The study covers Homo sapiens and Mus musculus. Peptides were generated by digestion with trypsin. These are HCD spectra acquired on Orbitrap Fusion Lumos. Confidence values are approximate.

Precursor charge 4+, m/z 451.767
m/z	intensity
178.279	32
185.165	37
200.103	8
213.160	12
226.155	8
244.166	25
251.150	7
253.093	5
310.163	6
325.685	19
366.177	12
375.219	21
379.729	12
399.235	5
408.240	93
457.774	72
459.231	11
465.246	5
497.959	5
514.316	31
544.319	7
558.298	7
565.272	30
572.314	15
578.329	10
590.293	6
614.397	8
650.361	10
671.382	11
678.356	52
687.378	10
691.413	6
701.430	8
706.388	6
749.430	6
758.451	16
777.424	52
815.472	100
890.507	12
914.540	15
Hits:
- AQIHDLVLVGGSTRIPK (very strong)
Monoisotopic mass: 1803.0367 Da; Order not shown by the fragments: A1-Q2, H4-D5, T13-I15, P16-K17
Identified fragments:
178.279	32	unassigned
185.165	37	internal-LV-CO
200.103	8	b2
213.160	12	internal-LV
226.155	8	y2-H2O
244.166	25	y2
251.150	7	internal-IH
253.093	5	internal-HD
310.163	6	unassigned
325.685	19	unassigned
366.177	12	internal-IHD
375.219	21	unassigned
379.729	12	y7++
399.235	5	y8-H2O++
408.240	93	y8++
457.774	72	y9++
459.231	11	unassigned
465.246	5	internal-HDLV
497.959	5	y14+++
514.316	31	y10++
544.319	7	unassigned
558.298	7	unassigned
565.272	30	b5
572.314	15	unassigned
578.329	10	unassigned
590.293	6	unassigned
614.397	8	y5
650.361	10	a6
671.382	11	unassigned
678.356	52	b6
687.378	10	unassigned
691.413	6	unassigned
701.430	8	y6
706.388	6	unassigned
749.430	6	a7
758.451	16	y7
777.424	52	b7
815.472	100	y8
890.507	12	b8
914.540	15	y9